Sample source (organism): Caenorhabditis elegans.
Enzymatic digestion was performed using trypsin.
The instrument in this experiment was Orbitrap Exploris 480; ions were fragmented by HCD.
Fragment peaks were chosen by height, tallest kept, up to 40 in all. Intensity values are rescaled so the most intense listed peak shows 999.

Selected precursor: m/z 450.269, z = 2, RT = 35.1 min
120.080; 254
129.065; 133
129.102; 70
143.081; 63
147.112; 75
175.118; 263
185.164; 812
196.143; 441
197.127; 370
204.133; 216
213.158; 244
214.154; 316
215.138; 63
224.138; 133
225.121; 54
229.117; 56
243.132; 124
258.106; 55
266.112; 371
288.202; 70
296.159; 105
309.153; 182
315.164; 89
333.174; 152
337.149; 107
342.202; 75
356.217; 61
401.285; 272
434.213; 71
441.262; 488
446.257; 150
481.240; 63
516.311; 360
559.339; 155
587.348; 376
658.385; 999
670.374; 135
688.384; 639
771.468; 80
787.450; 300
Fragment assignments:
175.12  y1
288.20  y2
401.29  y3
516.31  y4
587.35  y5
658.39  y6
771.47  y7
224.14  b2-H2O
225.12  b2-NH3
296.16  b3-NH3
481.24  b5-H2O
214.15  a2
441.26  precursor-H2O++
258.11  int AAD
342.20  int DLL
Peptide call: QIAADLLR
Assignment confidence: confident, 99%
Mods: none
Molecular formula: C39H70N12O12
Explained intensity: 41%
Protein match: CIP2A N-terminal domain-containing protein (cip-2a, A0A0K3AQW3)
Residues: 281-288
Species: Caenorhabditis elegans
Precursor neutral mass: 898.523 Da